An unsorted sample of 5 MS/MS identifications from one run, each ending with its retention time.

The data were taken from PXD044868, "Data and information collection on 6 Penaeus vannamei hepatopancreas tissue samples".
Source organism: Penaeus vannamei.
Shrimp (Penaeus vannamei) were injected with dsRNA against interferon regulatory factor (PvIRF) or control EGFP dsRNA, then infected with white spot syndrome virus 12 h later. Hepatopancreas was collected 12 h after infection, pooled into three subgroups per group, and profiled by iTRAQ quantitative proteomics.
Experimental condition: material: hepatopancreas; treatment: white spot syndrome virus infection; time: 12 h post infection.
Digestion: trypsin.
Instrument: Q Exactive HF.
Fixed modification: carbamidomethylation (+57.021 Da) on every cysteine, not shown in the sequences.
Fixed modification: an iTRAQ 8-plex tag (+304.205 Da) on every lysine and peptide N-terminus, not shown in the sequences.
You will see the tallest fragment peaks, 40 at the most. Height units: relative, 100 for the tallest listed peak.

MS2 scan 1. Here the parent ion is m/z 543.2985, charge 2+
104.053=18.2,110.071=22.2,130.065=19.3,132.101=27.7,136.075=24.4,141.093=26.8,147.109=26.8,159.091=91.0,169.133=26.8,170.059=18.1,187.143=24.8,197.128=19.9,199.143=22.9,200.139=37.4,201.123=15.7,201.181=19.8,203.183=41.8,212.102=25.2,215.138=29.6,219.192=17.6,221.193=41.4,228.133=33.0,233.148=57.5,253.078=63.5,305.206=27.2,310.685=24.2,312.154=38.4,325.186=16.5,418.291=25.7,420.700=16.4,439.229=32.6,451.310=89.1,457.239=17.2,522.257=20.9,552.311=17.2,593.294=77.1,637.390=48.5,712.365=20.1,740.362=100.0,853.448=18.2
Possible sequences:
#1 CGAFITL	high, 98%
Peak annotations:
104.053=18.2 [n/a],110.071=22.2 [n/a],130.065=19.3 [n/a],132.101=27.7 [y(1)],136.075=24.4 [n/a],141.093=26.8 [n/a],147.109=26.8 [n/a],159.091=91.0 [n/a],169.133=26.8 [n/a],170.059=18.1 [n/a],187.143=24.8 [n/a],197.128=19.9 [n/a],199.143=22.9 [n/a],200.139=37.4 [n/a],201.123=15.7 [n/a],201.181=19.8 [n/a],203.183=41.8 [n/a],212.102=25.2 [n/a],215.138=29.6 [y(2)-18],219.192=17.6 [n/a],221.193=41.4 [n/a],228.133=33.0 [n/a],233.148=57.5 [y(2)],253.078=63.5 [n/a],305.206=27.2 [n/a],310.685=24.2 [n/a],312.154=38.4 [n/a],325.186=16.5 [n/a],418.291=25.7 [n/a],420.700=16.4 [n/a],439.229=32.6 [n/a],451.310=89.1 [n/a],457.239=17.2 [n/a],522.257=20.9 [b(2)],552.311=17.2 [n/a],593.294=77.1 [b(3)],637.390=48.5 [n/a],712.365=20.1 [a(4)],740.362=100.0 [b(4)],853.448=18.2 [b(5)]
RT: 50.6 min

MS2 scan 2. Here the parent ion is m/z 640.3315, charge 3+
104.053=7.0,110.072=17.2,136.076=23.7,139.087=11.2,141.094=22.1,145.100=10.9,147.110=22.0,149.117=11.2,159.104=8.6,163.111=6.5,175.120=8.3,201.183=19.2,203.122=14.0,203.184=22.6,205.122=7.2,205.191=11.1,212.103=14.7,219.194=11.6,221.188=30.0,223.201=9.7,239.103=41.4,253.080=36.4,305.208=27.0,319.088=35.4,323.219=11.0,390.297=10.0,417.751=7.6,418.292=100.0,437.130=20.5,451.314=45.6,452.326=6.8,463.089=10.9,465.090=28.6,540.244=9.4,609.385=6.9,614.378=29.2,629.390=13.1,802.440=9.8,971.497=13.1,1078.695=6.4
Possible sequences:
#1 IPNVNDCGMYK	high, 99%
Peak annotations:
104.053=7.0 [M immonium],110.072=17.2 [n/a],136.076=23.7 [Y immonium],139.087=11.2 [n/a],141.094=22.1 [n/a],145.100=10.9 [n/a],147.110=22.0 [n/a],149.117=11.2 [n/a],159.104=8.6 [n/a],163.111=6.5 [n/a],175.120=8.3 [n/a],201.183=19.2 [n/a],203.122=14.0 [n/a],203.184=22.6 [n/a],205.122=7.2 [n/a],205.191=11.1 [n/a],212.103=14.7 [n/a],219.194=11.6 [n/a],221.188=30.0 [n/a],223.201=9.7 [n/a],239.103=41.4 [n/a],253.080=36.4 [n/a],305.208=27.0 [n/a],319.088=35.4 [n/a],323.219=11.0 [n/a],390.297=10.0 [a(1)],417.751=7.6 [n/a],418.292=100.0 [b(1)],437.130=20.5 [n/a],451.314=45.6 [y(1)],452.326=6.8 [n/a],463.089=10.9 [n/a],465.090=28.6 [n/a],540.244=9.4 [n/a],609.385=6.9 [n/a],614.378=29.2 [y(2)],629.390=13.1 [b(3)],802.440=9.8 [y(4)],971.497=13.1 [n/a],1078.695=6.4 [n/a]
RT: 36.6 min

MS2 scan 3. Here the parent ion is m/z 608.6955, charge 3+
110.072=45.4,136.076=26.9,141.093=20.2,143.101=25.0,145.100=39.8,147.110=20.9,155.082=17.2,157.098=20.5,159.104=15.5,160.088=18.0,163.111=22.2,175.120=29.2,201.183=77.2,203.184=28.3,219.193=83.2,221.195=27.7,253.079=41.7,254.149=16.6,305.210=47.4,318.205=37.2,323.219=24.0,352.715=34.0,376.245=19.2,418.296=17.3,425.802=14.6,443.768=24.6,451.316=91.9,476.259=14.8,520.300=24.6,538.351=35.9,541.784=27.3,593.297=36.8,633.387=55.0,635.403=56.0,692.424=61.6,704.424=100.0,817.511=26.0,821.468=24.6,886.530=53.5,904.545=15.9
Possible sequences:
#1 AGSLAISVEGPSK	high, 99%
Peak annotations:
110.072=45.4 [n/a],136.076=26.9 [n/a],141.093=20.2 [n/a],143.101=25.0 [n/a],145.100=39.8 [n/a],147.110=20.9 [n/a],155.082=17.2 [internal-GP],157.098=20.5 [n/a],159.104=15.5 [n/a],160.088=18.0 [n/a],163.111=22.2 [n/a],175.120=29.2 [n/a],201.183=77.2 [n/a],203.184=28.3 [n/a],219.193=83.2 [n/a],221.195=27.7 [n/a],253.079=41.7 [n/a],254.149=16.6 [n/a],305.210=47.4 [n/a],318.205=37.2 [y(3)(2+)],323.219=24.0 [n/a],352.715=34.0 [n/a],376.245=19.2 [b(1)],418.296=17.3 [n/a],425.802=14.6 [n/a],443.768=24.6 [n/a],451.316=91.9 [y(1)],476.259=14.8 [n/a],520.300=24.6 [b(3)],538.351=35.9 [y(2)],541.784=27.3 [n/a],593.297=36.8 [n/a],633.387=55.0 [b(4)],635.403=56.0 [y(3)],692.424=61.6 [y(4)],704.424=100.0 [b(5)],817.511=26.0 [b(6)],821.468=24.6 [y(5)],886.530=53.5 [b(7)-18],904.545=15.9 [b(7)]
RT: 36.9 min

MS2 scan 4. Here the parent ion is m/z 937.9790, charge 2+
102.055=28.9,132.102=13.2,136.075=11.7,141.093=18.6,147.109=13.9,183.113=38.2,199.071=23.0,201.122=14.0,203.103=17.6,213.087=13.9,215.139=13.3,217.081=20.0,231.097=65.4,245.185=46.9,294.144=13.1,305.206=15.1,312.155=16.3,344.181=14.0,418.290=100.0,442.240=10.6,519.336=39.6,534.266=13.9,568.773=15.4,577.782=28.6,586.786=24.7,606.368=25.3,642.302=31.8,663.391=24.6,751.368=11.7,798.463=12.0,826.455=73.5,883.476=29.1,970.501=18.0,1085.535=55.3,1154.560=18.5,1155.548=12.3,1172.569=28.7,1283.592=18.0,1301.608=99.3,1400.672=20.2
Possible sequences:
#1 LTSGYGSDSEVTELL	high, 99%
Peak annotations:
102.055=28.9 [E immonium],132.102=13.2 [y(1)],136.075=11.7 [Y immonium],141.093=18.6 [n/a],147.109=13.9 [n/a],183.113=38.2 [internal-VT-18],199.071=23.0 [internal-SE-18],201.122=14.0 [internal-VT],203.103=17.6 [internal-TE-28],213.087=13.9 [internal-TE-18],215.139=13.3 [n/a],217.081=20.0 [internal-SE],231.097=65.4 [internal-TE],245.185=46.9 [y(2)],294.144=13.1 [n/a],305.206=15.1 [n/a],312.155=16.3 [n/a],344.181=14.0 [internal-TEL],418.290=100.0 [b(1)],442.240=10.6 [n/a],519.336=39.6 [b(2)],534.266=13.9 [n/a],568.773=15.4 [n/a],577.782=28.6 [n/a],586.786=24.7 [n/a],606.368=25.3 [b(3)],642.302=31.8 [n/a],663.391=24.6 [b(4)],751.368=11.7 [n/a],798.463=12.0 [a(5)],826.455=73.5 [b(5)],883.476=29.1 [b(6)],970.501=18.0 [b(7)],1085.535=55.3 [b(8)],1154.560=18.5 [b(9)-18],1155.548=12.3 [n/a],1172.569=28.7 [b(9)],1283.592=18.0 [b(10)-18],1301.608=99.3 [b(10)],1400.672=20.2 [b(11)]
RT: 53.5 min

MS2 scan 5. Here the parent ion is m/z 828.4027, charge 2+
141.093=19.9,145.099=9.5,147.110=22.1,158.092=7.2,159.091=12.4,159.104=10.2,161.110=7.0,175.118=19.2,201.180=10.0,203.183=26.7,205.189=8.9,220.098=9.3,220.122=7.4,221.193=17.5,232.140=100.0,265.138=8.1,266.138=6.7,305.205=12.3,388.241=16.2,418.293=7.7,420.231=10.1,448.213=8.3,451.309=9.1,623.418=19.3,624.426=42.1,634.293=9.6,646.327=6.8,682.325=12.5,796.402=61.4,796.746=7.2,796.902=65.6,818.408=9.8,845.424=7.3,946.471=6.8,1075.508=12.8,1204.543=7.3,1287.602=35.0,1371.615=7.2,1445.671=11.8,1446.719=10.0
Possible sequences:
#1 M(ox)EEQALWTDGR	high, 99%
Peak annotations:
141.093=19.9 [n/a],145.099=9.5 [n/a],147.110=22.1 [n/a],158.092=7.2 [y(1)-17],159.091=12.4 [W immonium],159.104=10.2 [n/a],161.110=7.0 [n/a],175.118=19.2 [y(1)],201.180=10.0 [n/a],203.183=26.7 [n/a],205.189=8.9 [n/a],220.098=9.3 [n/a],220.122=7.4 [n/a],221.193=17.5 [n/a],232.140=100.0 [y(2)],265.138=8.1 [n/a],266.138=6.7 [n/a],305.205=12.3 [n/a],388.241=16.2 [n/a],418.293=7.7 [n/a],420.231=10.1 [n/a],448.213=8.3 [y(4)],451.309=9.1 [n/a],623.418=19.3 [n/a],624.426=42.1 [n/a],634.293=9.6 [y(5)],646.327=6.8 [n/a],682.325=12.5 [n/a],796.402=61.4 [p-64(2+)],796.746=7.2 [n/a],796.902=65.6 [p-64(2+) 13C],818.408=9.8 [y(7)],845.424=7.3 [b(5)-64],946.471=6.8 [y(8)],1075.508=12.8 [y(9)],1204.543=7.3 [y(10)],1287.602=35.0 [n/a],1371.615=7.2 [n/a],1445.671=11.8 [n/a],1446.719=10.0 [n/a]
RT: 34.7 min